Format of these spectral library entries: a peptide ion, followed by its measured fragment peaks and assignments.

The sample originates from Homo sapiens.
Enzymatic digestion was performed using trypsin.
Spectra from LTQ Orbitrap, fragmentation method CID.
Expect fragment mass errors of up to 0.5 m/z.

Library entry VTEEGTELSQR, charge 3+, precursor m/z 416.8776
597.35/9999 539.79/9672 575.23/8769[y10^2+] 540.54/5942 234.91/4948 576.00/4409 207.11/4282 251.11/2929 539.10/2695 525.19/2461[y9^2+]
398.56/2049 367.02/1947 407.38/1903 482.70/1846 598.39/1515 399.40/1411 408.30/1338 405.38/1147 508.18/1143 488.41/1081
175.08/1070[y1] 271.32/1023 394.58/987 371.36/965 531.06/953 396.03/922[y7^2+] 383.84/890 299.08/878 276.22/862 389.24/803
217.03/751 434.35/668 387.40/661 298.09/659 531.97/652 285.16/645 303.21/643[y2] 142.83/641 572.47/616 410.70/607
617.45/589 589.59/584 487.79/582 473.42/581 333.33/566 503.39/564[y4] 470.10/563 223.10/552 357.95/542 397.73/542
294.22/540 201.18/537[b2] 215.02/533 187.06/524 377.82/521 286.22/512 459.06/511 477.75/506 208.22/505 295.05/504
529.95/503 614.98/494 525.97/490 345.00/490
Certainty: probable